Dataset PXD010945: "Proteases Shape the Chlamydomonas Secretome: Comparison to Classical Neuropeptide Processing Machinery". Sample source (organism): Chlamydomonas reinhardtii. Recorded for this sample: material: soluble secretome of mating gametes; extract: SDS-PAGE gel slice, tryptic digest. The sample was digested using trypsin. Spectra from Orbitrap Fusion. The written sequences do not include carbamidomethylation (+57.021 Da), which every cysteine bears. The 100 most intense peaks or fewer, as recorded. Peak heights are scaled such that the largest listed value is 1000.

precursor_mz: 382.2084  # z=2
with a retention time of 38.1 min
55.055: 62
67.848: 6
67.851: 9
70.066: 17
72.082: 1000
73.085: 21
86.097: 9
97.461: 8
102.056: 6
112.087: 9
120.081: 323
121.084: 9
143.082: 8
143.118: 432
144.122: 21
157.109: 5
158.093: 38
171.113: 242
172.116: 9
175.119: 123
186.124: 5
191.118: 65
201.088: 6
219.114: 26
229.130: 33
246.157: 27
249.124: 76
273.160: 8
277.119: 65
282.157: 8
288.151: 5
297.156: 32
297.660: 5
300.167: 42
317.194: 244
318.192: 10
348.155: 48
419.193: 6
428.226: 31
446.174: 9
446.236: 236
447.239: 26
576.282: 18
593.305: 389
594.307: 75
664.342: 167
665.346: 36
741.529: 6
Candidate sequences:
- VAFEAAR 99%
PTMs: none
Chemical formula: C34H54N10O10
Precursor mass error: -0.2 ppm
Explained intensity: 95%
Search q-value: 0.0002
Source protein: 3-isopropylmalate dehydrogenase (CHLRE_07g325400v5, A8I7N8)
Peak assignments:
m/z 72.082: imm. V
m/z 73.085: imm. V isotope
m/z 102.056: imm. E
m/z 112.087: imm. R-NH3
m/z 120.081: imm. F
m/z 121.084: imm. F isotope
m/z 143.082: internal AA
m/z 143.118: a2
m/z 144.122: a2 isotope
m/z 157.109: y1-H2O
m/z 158.093: y1-NH3
m/z 171.113: b2
m/z 172.116: b2 isotope
m/z 175.119: y1
m/z 191.118: internal AF-CO
m/z 201.088: internal EA
m/z 219.114: internal AF
m/z 229.130: y2-NH3
m/z 246.157: y2
m/z 249.124: internal FE-CO
m/z 277.119: internal FE
m/z 288.151: y5-H2O^2
m/z 297.156: y5^2
m/z 297.660: y5^2 isotope
m/z 317.194: y3
m/z 348.155: internal AFE
m/z 419.193: internal AFEA
m/z 428.226: y4-H2O
m/z 446.236: y4
m/z 447.239: y4 isotope
m/z 576.282: y5-NH3
m/z 593.305: y5
m/z 594.307: y5 isotope
m/z 664.342: y6
m/z 665.346: y6 isotope